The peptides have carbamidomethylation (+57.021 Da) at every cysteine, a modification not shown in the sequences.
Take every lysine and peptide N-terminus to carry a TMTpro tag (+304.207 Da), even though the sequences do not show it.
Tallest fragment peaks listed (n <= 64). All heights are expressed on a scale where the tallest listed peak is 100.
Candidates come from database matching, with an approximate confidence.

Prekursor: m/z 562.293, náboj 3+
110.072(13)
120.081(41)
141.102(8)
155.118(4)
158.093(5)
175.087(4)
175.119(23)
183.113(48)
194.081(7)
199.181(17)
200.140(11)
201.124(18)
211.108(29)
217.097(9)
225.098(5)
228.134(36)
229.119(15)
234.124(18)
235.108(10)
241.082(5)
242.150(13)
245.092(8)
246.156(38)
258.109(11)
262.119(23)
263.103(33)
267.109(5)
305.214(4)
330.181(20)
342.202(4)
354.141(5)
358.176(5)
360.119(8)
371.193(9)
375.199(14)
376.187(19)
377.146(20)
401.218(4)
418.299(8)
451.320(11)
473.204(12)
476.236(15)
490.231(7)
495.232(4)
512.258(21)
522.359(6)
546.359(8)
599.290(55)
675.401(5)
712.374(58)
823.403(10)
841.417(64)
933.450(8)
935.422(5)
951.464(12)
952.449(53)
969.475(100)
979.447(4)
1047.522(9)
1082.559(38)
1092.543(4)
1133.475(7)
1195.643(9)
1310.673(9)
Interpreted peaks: no ion series assigned
Peptide: no confident match
Precursor neutral mass: 1683.857 Da

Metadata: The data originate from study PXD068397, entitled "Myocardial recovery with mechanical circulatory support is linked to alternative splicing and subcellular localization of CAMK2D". Sample: Homo sapiens. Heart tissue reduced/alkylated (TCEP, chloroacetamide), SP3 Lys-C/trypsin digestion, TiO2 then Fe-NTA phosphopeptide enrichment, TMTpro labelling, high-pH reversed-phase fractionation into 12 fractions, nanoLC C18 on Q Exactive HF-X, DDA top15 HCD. Peptides were generated by digestion with trypsin. The spectra were recorded on Q Exactive HF-X. Fragment m/z values are singly charged equivalents where a charge could be assigned, and as recorded otherwise.